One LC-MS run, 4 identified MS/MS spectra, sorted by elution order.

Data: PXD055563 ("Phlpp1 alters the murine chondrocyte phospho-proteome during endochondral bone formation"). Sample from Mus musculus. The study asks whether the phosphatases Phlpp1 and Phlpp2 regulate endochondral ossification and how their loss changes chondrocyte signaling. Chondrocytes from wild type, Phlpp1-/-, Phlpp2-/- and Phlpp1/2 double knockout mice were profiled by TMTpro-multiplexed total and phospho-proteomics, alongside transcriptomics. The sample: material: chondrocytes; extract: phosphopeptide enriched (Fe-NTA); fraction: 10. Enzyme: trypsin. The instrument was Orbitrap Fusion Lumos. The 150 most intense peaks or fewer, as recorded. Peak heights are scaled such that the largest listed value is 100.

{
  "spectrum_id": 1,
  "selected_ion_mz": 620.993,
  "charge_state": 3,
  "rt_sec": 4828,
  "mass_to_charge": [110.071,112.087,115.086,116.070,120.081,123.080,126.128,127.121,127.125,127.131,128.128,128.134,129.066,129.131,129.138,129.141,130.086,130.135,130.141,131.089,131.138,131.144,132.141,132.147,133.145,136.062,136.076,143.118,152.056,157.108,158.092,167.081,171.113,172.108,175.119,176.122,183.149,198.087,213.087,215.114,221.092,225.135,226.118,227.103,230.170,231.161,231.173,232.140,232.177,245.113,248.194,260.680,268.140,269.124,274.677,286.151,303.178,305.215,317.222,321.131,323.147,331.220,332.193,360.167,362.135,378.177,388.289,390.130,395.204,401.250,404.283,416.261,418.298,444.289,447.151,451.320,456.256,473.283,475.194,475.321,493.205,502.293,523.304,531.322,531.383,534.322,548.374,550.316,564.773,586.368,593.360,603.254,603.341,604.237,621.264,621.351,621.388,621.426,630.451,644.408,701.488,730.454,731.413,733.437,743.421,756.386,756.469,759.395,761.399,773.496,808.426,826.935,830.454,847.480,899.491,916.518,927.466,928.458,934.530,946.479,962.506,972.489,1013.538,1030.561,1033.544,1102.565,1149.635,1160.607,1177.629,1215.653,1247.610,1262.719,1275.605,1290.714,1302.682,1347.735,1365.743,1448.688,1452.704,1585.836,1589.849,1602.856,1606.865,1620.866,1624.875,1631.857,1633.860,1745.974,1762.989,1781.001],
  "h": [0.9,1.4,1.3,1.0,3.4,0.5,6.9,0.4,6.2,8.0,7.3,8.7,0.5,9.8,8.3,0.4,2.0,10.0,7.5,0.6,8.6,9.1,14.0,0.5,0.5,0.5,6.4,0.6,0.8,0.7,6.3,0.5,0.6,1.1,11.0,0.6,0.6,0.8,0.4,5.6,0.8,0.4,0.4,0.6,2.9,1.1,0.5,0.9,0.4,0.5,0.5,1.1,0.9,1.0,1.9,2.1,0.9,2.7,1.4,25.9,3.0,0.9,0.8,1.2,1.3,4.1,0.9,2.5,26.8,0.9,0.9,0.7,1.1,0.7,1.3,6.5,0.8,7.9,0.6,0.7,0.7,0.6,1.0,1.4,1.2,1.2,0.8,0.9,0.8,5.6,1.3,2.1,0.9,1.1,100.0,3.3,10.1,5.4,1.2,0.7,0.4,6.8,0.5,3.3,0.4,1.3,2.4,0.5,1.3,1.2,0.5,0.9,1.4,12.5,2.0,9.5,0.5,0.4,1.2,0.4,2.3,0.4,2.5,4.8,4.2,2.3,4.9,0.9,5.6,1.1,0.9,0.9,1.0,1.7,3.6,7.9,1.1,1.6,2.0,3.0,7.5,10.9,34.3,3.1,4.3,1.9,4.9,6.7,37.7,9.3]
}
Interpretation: (+304.21)-RSLS(+79.97)ADNFIGIQR
Probability: 0.99
Mods: a TMTpro tag on the N-terminus and phosphorylation on S4 | Protein match: Cyclin-Y-like protein 1 (Ccnyl1, D3YUJ3) | Organism: Mus musculus
Matched peaks: 175.119 y(1) | 303.178 y(2) | 416.261 y(3) | 473.283 y(4) | 586.368 y(5) | 733.437 y(6) | 847.480 y(7) | 962.506 y(8) | 1033.544 y(9) | 231.161 b(1)^2 | 274.677 b(2)^2 | 331.220 b(3)^2 | 564.773 b(7)^2 | 1275.605 b(8) | 157.108 y(1)-18 | 158.092 y(1)-17 | 286.151 y(2)-17 | 456.256 y(4)-17 | 830.454 y(7)-17 | 1102.565 y(10)-98 | 1215.653 y(11)-98 | 1302.682 y(12)-98 | 531.322 b(2)-17 | 644.408 b(3)-17 | 730.454 b(4)-98 | 401.250 b(5)-98^2 | 916.518 b(6)-98 | 1030.561 b(7)-98 | 1177.629 b(8)-98 | 1290.714 b(9)-98 | 1347.735 b(10)-98 | 1247.610 a(8) | 112.087 imm(R-17) | 120.081 imm(F) | 305.215 intact tag | 126.128 reporter ion | 127.121 reporter ion | 127.125 reporter ion | 127.131 reporter ion | 128.128 reporter ion | 128.134 reporter ion | 129.131 reporter ion | 129.138 reporter ion | 129.141 reporter ion | 130.135 reporter ion | 130.141 reporter ion | 131.138 reporter ion | 131.144 reporter ion | 132.141 reporter ion | 132.147 reporter ion | 133.145 reporter ion | 176.122 y(1) iso1

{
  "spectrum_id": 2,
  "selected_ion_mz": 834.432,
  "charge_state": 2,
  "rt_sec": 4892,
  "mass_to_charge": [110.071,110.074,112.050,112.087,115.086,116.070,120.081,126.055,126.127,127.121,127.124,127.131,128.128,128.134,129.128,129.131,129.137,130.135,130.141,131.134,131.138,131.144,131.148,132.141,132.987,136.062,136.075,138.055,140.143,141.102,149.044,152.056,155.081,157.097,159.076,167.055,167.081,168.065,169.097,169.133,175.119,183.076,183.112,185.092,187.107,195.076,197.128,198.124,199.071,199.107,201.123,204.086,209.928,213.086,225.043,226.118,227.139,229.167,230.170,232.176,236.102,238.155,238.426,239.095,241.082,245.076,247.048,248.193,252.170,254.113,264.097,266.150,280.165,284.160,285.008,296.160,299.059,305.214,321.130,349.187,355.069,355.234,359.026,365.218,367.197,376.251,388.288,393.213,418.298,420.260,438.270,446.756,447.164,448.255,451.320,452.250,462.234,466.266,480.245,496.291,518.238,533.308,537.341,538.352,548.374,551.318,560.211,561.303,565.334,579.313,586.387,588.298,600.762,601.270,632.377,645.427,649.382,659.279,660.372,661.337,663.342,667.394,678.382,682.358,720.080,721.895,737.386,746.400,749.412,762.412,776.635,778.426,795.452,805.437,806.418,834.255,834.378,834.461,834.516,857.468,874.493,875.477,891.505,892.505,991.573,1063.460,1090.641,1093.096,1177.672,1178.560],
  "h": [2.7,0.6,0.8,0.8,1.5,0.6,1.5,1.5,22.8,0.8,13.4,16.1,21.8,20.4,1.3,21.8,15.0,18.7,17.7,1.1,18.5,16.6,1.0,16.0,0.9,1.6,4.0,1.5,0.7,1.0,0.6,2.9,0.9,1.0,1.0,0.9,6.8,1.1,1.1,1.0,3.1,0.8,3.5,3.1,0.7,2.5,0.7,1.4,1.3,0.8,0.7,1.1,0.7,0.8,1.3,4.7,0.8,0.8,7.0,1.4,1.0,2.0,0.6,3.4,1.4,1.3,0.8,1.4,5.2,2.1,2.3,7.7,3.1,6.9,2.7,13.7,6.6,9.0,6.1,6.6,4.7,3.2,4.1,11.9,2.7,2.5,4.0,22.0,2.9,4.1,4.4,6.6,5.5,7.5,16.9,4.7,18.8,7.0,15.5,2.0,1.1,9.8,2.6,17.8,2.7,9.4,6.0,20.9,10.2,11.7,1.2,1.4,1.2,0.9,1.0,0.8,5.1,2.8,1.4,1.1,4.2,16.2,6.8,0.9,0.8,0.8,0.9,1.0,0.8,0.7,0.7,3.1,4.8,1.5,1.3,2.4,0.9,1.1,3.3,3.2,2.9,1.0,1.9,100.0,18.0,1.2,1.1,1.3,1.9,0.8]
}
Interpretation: (+42.01)-ALS(+79.97)PSVVPQESK(+304.21)
Probability: 0.99
Mods: acetylation on the N-terminus, phosphorylation on S3 and a TMTpro tag on K12 | Protein match: tRNA-uridine aminocarboxypropyltransferase 1 (Dtwd1, Q9D8U7) | Organism: Mus musculus
Matched peaks: 451.320 y(1) | 538.352 y(2) | 667.394 y(3) | 795.452 y(4) | 892.505 y(5) | 991.573 y(6) | 496.291 y(6)^2 | 1090.641 y(7) | 1177.672 y(8) | 227.139 b(2) | 649.382 y(3)-18 | 778.426 y(4)-17 | 874.493 y(5)-18 | 875.477 y(5)-17 | 296.160 b(3)-98 | 393.213 b(4)-98 | 480.245 b(5)-98 | 560.211 b(5)-18 | 579.313 b(6)-98 | 659.279 b(6)-18 | 678.382 b(7)-98 | 157.097 internal-PS-28 | 167.081 internal-PS-18 | 169.097 internal-SV-18 | 169.133 internal-VP-28 | 185.092 internal-PS | 187.107 internal-SV | 197.128 internal-VP | 198.124 internal-PQ-28 | 226.118 internal-PQ | 266.150 internal-PSV-18 | 284.160 internal-PSV | 305.214 intact tag | 126.127 reporter ion | 127.121 reporter ion | 127.124 reporter ion | 127.131 reporter ion | 128.128 reporter ion | 128.134 reporter ion | 129.128 reporter ion | 129.131 reporter ion | 129.137 reporter ion | 130.135 reporter ion | 130.141 reporter ion | 131.134 reporter ion | 131.138 reporter ion | 131.144 reporter ion | 131.148 reporter ion | 132.141 reporter ion

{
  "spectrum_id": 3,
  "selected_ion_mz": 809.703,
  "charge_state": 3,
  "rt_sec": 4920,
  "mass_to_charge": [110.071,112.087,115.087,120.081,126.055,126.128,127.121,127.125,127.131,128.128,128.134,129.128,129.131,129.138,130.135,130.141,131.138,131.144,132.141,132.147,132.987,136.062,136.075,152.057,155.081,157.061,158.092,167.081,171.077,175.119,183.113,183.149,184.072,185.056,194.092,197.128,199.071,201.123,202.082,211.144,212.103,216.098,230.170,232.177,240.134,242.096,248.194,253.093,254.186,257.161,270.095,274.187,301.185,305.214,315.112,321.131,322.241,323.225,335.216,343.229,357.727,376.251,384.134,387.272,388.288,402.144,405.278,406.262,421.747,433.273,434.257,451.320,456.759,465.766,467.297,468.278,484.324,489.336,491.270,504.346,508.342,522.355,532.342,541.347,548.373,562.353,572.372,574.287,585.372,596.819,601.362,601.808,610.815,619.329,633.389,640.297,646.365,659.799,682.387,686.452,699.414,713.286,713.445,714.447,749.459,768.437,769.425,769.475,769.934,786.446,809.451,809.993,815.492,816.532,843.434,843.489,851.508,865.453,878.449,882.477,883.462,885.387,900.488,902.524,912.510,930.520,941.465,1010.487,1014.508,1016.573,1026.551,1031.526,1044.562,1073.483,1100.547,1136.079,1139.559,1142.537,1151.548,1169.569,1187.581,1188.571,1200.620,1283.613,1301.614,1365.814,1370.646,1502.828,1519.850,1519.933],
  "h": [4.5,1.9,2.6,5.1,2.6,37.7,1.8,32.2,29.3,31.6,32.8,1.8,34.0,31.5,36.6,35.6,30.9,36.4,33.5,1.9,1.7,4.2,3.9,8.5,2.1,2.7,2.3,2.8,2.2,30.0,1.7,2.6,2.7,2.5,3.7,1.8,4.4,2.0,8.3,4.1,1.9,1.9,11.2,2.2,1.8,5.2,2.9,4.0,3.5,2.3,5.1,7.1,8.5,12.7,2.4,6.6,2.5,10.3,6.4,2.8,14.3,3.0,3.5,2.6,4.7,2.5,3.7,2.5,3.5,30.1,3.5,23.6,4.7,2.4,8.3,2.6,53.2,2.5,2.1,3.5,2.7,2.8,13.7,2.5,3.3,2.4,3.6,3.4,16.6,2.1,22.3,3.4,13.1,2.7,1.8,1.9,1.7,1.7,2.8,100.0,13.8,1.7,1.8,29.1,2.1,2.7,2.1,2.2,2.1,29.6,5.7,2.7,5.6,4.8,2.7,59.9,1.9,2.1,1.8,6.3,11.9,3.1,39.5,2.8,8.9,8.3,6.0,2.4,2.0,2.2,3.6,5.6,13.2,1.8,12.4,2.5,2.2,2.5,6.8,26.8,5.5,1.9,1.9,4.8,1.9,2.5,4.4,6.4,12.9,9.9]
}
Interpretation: (+304.21)-QVS(+79.97)LESNSS(+79.97)MNSNTPLVR
Probability: 0.90
Close rivals: (+304.21)-QVS(+79.97)LESNS(+79.97)SMNSNTPLVR [0.10]
The site of the modification is ambiguous.
Mods: a TMTpro tag on the N-terminus, phosphorylation on S3 and phosphorylation on S9 | Protein match: Fibroblast growth factor receptor 3 (Fgfr3, Q61851) | Organism: Mus musculus
Matched peaks (top candidate): 175.119 y(1) | 274.187 y(2) | 387.272 y(3) | 484.324 y(4) | 585.372 y(5) | 699.414 y(6) | 786.446 y(7) | 900.488 y(8) | 1031.526 y(9) | 433.273 b(1) | 532.342 b(2) | 941.465 b(5) | 1142.537 b(7) | 158.092 y(1)-17 | 257.161 y(2)-17 | 467.297 y(4)-17 | 682.387 y(6)-17 | 768.437 y(7)-18 | 769.425 y(7)-17 | 882.477 y(8)-18 | 883.462 y(8)-17 | 1014.508 y(9)-17 | 1100.547 y(10)-98 | 1187.581 y(11)-98 | 1301.614 y(12)-98 | 601.362 b(3)-98 | 714.447 b(4)-98 | 843.489 b(5)-98 | 930.520 b(6)-98 | 1010.487 b(6)-18 | 1044.562 b(7)-98 | 405.278 a(1) | 504.346 a(2) | 183.149 internal-PL-28 | 184.072 internal-SN-18 | 202.082 internal-SN | 211.144 internal-PL | 216.098 internal-NT | 112.087 imm(R-17) | 305.214 intact tag | 126.128 reporter ion | 127.121 reporter ion | 127.125 reporter ion | 127.131 reporter ion | 128.128 reporter ion | 128.134 reporter ion | 129.128 reporter ion | 129.131 reporter ion | 129.138 reporter ion | 130.135 reporter ion | 130.141 reporter ion | 131.138 reporter ion | 131.144 reporter ion | 132.141 reporter ion | 132.147 reporter ion

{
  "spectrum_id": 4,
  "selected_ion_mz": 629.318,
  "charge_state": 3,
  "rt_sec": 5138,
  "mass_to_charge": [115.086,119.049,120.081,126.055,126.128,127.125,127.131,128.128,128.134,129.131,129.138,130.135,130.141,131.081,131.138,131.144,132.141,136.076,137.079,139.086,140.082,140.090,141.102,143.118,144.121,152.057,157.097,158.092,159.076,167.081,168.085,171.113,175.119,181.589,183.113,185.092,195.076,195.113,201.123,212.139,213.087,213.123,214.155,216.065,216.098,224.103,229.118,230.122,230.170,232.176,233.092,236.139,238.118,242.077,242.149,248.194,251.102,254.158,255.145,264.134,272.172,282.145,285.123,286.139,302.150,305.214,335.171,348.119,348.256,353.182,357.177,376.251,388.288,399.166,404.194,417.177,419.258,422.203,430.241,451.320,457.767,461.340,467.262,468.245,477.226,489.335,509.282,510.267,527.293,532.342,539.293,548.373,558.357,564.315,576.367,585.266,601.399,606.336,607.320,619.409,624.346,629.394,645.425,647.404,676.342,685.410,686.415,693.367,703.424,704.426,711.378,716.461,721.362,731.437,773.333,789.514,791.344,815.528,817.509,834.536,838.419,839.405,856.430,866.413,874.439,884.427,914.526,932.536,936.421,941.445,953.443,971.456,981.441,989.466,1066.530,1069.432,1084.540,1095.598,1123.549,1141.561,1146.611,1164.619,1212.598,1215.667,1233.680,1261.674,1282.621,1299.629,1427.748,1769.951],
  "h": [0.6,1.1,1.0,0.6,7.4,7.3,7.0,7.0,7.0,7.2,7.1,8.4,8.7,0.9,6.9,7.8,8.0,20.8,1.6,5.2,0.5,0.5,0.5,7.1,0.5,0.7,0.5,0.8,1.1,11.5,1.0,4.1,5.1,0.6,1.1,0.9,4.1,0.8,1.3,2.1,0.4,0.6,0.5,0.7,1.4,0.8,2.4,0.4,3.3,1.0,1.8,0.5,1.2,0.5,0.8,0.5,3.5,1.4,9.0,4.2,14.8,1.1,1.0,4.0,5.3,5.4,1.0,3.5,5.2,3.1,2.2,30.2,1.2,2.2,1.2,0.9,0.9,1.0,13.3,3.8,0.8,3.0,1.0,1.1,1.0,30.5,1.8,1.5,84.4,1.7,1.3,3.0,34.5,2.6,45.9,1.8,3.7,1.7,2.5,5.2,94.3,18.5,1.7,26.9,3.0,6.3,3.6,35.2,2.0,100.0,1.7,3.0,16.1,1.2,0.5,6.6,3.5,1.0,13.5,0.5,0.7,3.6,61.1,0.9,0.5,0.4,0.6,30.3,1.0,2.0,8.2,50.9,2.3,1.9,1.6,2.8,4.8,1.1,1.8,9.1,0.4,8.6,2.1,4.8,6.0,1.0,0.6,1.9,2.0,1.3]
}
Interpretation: (+304.21)-ALSAGLDYS(+79.97)PPSAPR
Probability: 0.99
Mods: a TMTpro tag on the N-terminus and phosphorylation on S9 | Protein match: Ataxin-1 (Atxn1, P54254) | Organism: Mus musculus
Matched peaks: 175.119 y(1) | 272.172 y(2) | 430.241 y(4) | 527.293 y(5) | 624.346 y(6) | 791.344 y(7) | 1069.432 y(9) | 376.251 b(1) | 489.335 b(2) | 576.367 b(3) | 647.404 b(4) | 704.426 b(5) | 817.509 b(6) | 932.536 b(7) | 1095.598 b(8) | 158.092 y(1)-17 | 255.145 y(2)-17 | 509.282 y(5)-18 | 510.267 y(5)-17 | 606.336 y(6)-18 | 607.320 y(6)-17 | 693.367 y(7)-98 | 773.333 y(7)-18 | 856.430 y(8)-98 | 971.456 y(9)-98 | 1084.540 y(10)-98 | 1141.561 y(11)-98 | 1212.598 y(12)-98 | 1299.629 y(13)-98 | 558.357 b(3)-18 | 914.526 b(7)-18 | 1164.619 b(9)-98 | 1261.674 b(10)-98 | 348.256 a(1) | 461.340 a(2) | 548.373 a(3) | 619.409 a(4) | 789.514 a(6) | 131.081 internal-SA-28 | 143.118 internal-GL-28 | 157.097 internal-PS-28 | 159.076 internal-SA | 167.081 internal-PS-18 | 171.113 internal-GL | 183.113 internal-LS-18 | 185.092 internal-PS | 195.113 internal-PP | 201.123 internal-LS | 216.098 internal-SAG | 229.118 internal-LD | 242.149 internal-AGL | 264.134 internal-PPS-18 | 282.145 internal-PPS | 286.139 internal-GLD | 353.182 internal-PPSA | 357.177 internal-AGLD | 136.076 imm(Y) | 305.214 intact tag | 126.128 reporter ion | 127.125 reporter ion | 127.131 reporter ion | 128.128 reporter ion | 128.134 reporter ion | 129.131 reporter ion | 129.138 reporter ion | 130.135 reporter ion | 130.141 reporter ion | 131.138 reporter ion | 131.144 reporter ion | 132.141 reporter ion | 137.079 imm(Y) iso1 | 144.121 internal-GL-28 iso1 | 168.085 internal-PS-18 iso1 | 230.122 internal-LD iso1